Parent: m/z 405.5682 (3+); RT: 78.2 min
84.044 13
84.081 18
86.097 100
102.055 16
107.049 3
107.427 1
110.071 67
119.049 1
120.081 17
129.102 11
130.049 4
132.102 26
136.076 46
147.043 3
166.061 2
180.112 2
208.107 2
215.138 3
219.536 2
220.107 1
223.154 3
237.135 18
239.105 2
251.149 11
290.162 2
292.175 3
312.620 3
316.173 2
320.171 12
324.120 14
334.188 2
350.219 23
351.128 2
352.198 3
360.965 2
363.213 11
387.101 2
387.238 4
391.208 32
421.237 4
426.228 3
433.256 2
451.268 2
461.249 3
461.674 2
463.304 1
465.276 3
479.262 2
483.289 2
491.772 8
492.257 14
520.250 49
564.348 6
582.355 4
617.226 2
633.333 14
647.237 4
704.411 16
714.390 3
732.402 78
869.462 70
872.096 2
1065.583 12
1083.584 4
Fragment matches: imm E-H2O = 84.044, imm L/I = 86.097, imm E = 102.055, imm H = 110.071, y1 = 132.102, imm Y = 136.076, y2-H2O = 215.138, HL-CO internal = 223.154, VH internal = 237.135, HL internal = 251.149, a2 = 292.175, b2 = 320.171, HLT-H2O internal = 334.188, IVH internal = 350.219, HLT internal = 352.198, a3 = 363.213, b3 = 391.208, b7-H2O^2 = 426.228, VHLT internal = 451.268, IVHL internal = 463.304, y4-H2O = 465.276, EIVH internal = 479.262, y4 = 483.289, b8^2 = 491.772, a4 = 492.257, b4 = 520.250, y5-H2O = 564.348, y5 = 582.355, b5 = 633.333, a6 = 704.411, b6-H2O = 714.390, b6 = 732.402, b7 = 869.462, b9-H2O = 1065.583, b9 = 1083.584
Match: RYAEIVHLTL [99%]
Modifications: none | Calculated monoisotopic mass: 1213.6819 Da | Bonds covered: 8 of 9 | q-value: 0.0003 | Neutral mass: 1213.683 Da | Residues the ladder does not order: R1-Y2

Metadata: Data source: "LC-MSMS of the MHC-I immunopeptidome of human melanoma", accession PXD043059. Sample organism: Homo sapiens. Sample conditions: extract: MHC class I immunoprecipitated peptides. The samples were not digested with a protease. Mass spectrometer used: orbitrap.